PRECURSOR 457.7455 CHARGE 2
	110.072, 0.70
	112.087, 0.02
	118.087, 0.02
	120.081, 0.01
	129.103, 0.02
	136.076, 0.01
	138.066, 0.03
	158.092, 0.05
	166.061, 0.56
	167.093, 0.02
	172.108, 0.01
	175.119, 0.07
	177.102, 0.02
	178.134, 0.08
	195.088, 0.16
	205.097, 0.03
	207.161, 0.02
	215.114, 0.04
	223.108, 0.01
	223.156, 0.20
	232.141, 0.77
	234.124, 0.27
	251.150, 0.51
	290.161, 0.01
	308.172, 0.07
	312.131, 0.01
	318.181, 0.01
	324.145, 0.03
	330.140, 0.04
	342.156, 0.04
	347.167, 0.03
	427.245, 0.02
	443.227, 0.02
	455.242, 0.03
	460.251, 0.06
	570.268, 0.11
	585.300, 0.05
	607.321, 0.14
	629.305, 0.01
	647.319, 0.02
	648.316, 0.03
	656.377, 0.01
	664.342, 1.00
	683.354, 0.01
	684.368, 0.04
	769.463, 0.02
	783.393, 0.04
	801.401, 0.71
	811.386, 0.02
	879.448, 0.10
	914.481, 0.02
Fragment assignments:
175.119 y1 +R
232.141 y2 +G
347.167 y3 +D
460.251 y4 +L
607.321 y5 +F
664.342 y6 +G
801.401 y7 +H
251.150 b2 +IH
308.172 b3 +G
455.242 b4 +F
683.354 b6 +LD
158.092 y1-NH3
215.114 y2-NH3
330.140 y3-NH3
443.227 y4-NH3
647.319 y6-NH3
783.393 y7-H2O
290.161 b3-H2O
223.156 a2
427.245 a4
914.481 prec
167.093 int HG-CO
177.102 int GF-CO
195.088 int HG
205.097 int GF
318.181 int GFL
342.156 int HGF
110.072 Imm-H
112.087 Imm-R-NH3
120.081 Imm-F
Candidates, best first:
- IHGFLDGR 99%
Mods: none; Matched intensity: 77%; Backbone bonds with an ion: 7 of 7; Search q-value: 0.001; Protein match: 2,3-bisphosphoglycerate-independent phosphoglycerate mutase (gpmI, P39773); Measured neutral mass: 913.476 Da; Peptide ends: one end was not made by the enzyme

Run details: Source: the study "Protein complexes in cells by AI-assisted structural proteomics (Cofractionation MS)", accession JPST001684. Organism: Bacillus subtilis subsp. subtilis str. 168. Experimental condition: strain: 168. The digesting enzyme was trypsin. Acquisition instrument: Q Exactive.